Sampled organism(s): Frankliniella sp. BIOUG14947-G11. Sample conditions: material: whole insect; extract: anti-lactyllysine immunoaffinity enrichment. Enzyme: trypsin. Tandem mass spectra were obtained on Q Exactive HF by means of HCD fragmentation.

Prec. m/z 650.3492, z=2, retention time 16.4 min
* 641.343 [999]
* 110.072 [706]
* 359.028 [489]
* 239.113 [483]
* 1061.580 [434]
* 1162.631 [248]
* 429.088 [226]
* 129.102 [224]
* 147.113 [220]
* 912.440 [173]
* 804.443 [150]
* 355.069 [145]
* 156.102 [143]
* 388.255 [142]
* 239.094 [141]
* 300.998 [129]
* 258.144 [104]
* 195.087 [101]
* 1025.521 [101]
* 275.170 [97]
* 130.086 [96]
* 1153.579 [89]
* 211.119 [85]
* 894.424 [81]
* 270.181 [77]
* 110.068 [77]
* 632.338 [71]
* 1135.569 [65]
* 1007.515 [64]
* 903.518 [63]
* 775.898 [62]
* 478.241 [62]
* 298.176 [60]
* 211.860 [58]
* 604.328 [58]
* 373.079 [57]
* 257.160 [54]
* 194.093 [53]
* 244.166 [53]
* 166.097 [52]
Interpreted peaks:
m/z 147.113: y1
m/z 275.170: y2
m/z 388.255: y3
m/z 604.328: y5
m/z 804.443: y6
m/z 903.518: y7
m/z 1061.580: y9
m/z 1162.631: y10
m/z 239.113: b2
m/z 912.440: b8
m/z 1025.521: b9
m/z 1153.579: b10
m/z 129.102: y1-H2O
m/z 130.086: y1-NH3
m/z 257.160: y2-H2O
m/z 258.144: y2-NH3
m/z 478.241: b5-H2O
m/z 894.424: b8-H2O
m/z 1007.515: b9-H2O
m/z 1135.569: b10-H2O
m/z 211.119: a2
m/z 641.343: precursor-H2O++
m/z 110.072: imm H
Match: HTGTVK[Lactyl]TDLQK - 0.90
Modifications: lactylation on K6; Formula: C55H94N16O20; Calculated mass: 1298.6830 Da; Explained intensity: 71%; Cleavages seen: 8 of 10; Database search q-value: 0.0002; Precursor neutral mass: 1298.684 Da; Order taken from the database: G3-T4, T7-D8